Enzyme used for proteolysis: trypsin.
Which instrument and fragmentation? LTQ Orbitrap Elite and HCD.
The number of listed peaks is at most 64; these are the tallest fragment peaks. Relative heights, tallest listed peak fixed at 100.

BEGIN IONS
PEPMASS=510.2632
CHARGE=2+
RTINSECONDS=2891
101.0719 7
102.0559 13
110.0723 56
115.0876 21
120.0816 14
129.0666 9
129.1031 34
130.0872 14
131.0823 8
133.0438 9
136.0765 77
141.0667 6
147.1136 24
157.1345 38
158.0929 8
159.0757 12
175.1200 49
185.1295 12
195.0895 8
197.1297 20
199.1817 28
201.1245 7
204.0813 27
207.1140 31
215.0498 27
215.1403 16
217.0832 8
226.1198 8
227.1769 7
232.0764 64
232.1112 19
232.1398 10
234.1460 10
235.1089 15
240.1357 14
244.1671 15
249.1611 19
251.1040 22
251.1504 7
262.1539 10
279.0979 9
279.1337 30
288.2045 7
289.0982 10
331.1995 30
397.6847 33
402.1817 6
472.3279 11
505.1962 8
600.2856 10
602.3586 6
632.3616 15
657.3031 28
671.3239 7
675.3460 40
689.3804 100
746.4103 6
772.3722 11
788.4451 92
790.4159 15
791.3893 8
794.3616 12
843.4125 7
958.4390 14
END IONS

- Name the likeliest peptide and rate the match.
  AC[Carbamidomethyl]VGC[Carbamidomethyl]AIIR, probability 99%

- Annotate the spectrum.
  y1 (175.1200); y2 (288.2045); y4 (472.3279); y5 (632.3616); y6 (689.3804); y7 (788.4451); b2 (232.0764); y1-NH3 (158.0929); a2 (204.0813); int GC[Carbamidomethyl]A (289.0982); int GC[Carbamidomethyl]AI (402.1817); Imm-C(cam) (133.0438)

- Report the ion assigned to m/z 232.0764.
  For m/z 232.0764, the assignment is b2: the first 2 residues (AC), charge 1+.